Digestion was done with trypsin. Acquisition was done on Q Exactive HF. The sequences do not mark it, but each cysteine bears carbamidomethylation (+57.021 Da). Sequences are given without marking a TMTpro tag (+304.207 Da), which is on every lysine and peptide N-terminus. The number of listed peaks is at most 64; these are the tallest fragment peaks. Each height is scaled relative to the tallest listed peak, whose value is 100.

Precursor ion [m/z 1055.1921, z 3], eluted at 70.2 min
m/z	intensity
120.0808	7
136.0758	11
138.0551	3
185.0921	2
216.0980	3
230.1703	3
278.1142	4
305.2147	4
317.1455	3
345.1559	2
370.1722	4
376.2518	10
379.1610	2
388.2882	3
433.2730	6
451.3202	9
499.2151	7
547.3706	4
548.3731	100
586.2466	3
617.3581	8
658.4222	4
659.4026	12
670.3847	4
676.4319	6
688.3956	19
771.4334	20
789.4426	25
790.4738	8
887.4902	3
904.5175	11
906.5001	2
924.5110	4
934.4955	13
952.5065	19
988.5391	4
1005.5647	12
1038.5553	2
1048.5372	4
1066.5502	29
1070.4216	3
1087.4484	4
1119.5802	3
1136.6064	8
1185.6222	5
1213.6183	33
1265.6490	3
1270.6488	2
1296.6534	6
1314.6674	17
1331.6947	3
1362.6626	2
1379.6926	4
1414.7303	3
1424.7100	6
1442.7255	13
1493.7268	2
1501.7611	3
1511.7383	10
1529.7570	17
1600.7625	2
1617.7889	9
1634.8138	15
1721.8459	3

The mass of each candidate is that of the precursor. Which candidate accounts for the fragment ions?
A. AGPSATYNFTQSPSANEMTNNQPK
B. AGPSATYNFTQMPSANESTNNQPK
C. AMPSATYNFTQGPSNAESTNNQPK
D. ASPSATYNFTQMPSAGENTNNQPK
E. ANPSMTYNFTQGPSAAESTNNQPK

A, namely AGPSATYNFTQSPSANEMTNNQPK. Matched b and y ion counts: 22 for A, 18 for B, 8 for C, 7 for D and 7 for E.

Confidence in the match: 99%
Peaks accounted for: 120.08 = immonium F, 136.08 = immonium Y, 185.09 = internal-PS, 216.10 = internal-QS, 278.11 = internal-YN, 305.21 = tag ion, 317.15 = internal-TQS, 370.17 = internal-PSAN, 376.25 = b1, 379.16 = internal-TYN, 433.27 = b2, 451.32 = y1, 499.22 = internal-PSANE, 548.37 = y2, 617.36 = b4, 658.42 = y3-H2O, 659.40 = y3-NH3, 670.38 = b5-H2O, 676.43 = y3, 688.40 = b5, 771.43 = b6-H2O, 789.44 = b6, 790.47 = y4, 887.49 = y5-NH3, 904.52 = y5, 924.51 = a7, 934.50 = b7-H2O, 952.51 = b7, 988.54 = y6-NH3, 1005.56 = y6, 1038.56 = a8, 1048.54 = b8-H2O, 1066.55 = b8, 1119.58 = y7-NH3, 1136.61 = y7, 1185.62 = a9, 1213.62 = b9, 1265.65 = y8, 1296.65 = b10-H2O, 1314.67 = b10, 1362.66 = y9-NH3, 1379.69 = y9, 1414.73 = a11, 1424.71 = b11-H2O, 1442.73 = b11, 1501.76 = a12, 1511.74 = b12-H2O, 1529.76 = b12, 1617.79 = y12-NH3, 1634.81 = y12, 1721.85 = y13